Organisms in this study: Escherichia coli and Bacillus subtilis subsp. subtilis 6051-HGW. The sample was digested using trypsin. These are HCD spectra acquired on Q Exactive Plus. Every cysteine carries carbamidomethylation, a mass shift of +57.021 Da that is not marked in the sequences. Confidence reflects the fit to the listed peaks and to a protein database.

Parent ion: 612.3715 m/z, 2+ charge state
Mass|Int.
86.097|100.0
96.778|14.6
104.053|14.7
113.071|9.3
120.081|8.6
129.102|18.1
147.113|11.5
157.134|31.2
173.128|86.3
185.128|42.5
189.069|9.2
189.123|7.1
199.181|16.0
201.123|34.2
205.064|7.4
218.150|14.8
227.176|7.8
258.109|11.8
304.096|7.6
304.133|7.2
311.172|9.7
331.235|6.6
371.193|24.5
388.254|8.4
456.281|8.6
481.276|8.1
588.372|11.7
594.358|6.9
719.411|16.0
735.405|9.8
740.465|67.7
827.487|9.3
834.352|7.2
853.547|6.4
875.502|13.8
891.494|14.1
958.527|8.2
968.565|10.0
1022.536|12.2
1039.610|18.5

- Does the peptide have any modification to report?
  No, there is none to report.

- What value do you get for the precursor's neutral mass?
  Evaluating 2 × (m/z − 1.00728) gives 1222.728 Da.

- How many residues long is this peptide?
  It has 12 residues.

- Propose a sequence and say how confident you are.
    LAADIPNVVAIK | 0.98

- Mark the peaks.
  86.097: Imm-L/I; 129.102: y1-18; 147.113: y1; 157.134: a2; 185.128: b2; 258.109: AAD internal; 311.172: PNV internal; 331.235: y3; 371.193: b4; 481.276: PNVVA internal; 594.358: PNVVAI internal; 740.465: y7; 853.547: y8; 875.502: b9-18; 968.565: y9; 1039.610: y10
Another precursor seems to contribute: SIM[Oxidation]GVMSLGIAK [z=2] - 201.123: b2; 218.150: y2; 388.254: y4; 588.372: y6; 719.411: y7; 1022.536: y10